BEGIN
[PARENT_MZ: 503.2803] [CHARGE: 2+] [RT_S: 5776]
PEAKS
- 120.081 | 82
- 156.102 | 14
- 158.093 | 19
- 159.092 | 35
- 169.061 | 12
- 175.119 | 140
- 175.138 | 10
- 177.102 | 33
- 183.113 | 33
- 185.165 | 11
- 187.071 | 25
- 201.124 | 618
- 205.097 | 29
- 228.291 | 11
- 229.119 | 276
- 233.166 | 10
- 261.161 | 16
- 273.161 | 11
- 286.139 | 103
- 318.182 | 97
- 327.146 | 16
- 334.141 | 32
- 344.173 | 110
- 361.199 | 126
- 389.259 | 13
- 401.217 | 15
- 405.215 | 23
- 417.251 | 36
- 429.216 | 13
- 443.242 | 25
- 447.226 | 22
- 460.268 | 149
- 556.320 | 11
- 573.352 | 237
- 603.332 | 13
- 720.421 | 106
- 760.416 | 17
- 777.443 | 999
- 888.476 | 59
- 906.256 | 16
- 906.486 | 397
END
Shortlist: {"VEGFLVWR": "confident, 99%"}
Mods: none | Monoisotopic mass: 1004.5444 Da | Matched intensity: 95% | Cleavages seen: 7 of 7 | Source protein: Prostaglandin reductase 1 (778466, Q1HPR4) | Organism: Bombyx mori | Residues whose order the peaks leave open: none
Annotated peaks: {"120.081": "imm(F)", "158.093": "y1-NH3", "159.092": "imm(W)", "169.061": "EG-H2O internal", "175.119": "y1", "177.102": "GF-CO internal", "187.071": "EG internal", "201.124": "a2", "205.097": "GF internal", "229.119": "b2", "233.166": "FL-CO internal", "261.161": "FL internal", "286.139": "b3", "318.182": "GFL internal", "334.141": "EGF internal", "344.173": "y2-NH3", "361.199": "y2", "417.251": "GFLV internal", "443.242": "y3-NH3", "447.226": "EGFL internal", "460.268": "y3", "556.320": "y4-NH3", "573.352": "y4", "720.421": "y5", "760.416": "y6-NH3", "777.443": "y6", "888.476": "y7-H2O", "906.486": "y7"}

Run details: Material from Bombyx mori was analysed. Experimental condition: material: whole animal; time: pupa, day 3 post-pupation; stage: pupa. Peptides were generated by digestion with trypsin. The measurements used Orbitrap Exploris 480 as the mass spectrometer and HCD for fragmentation.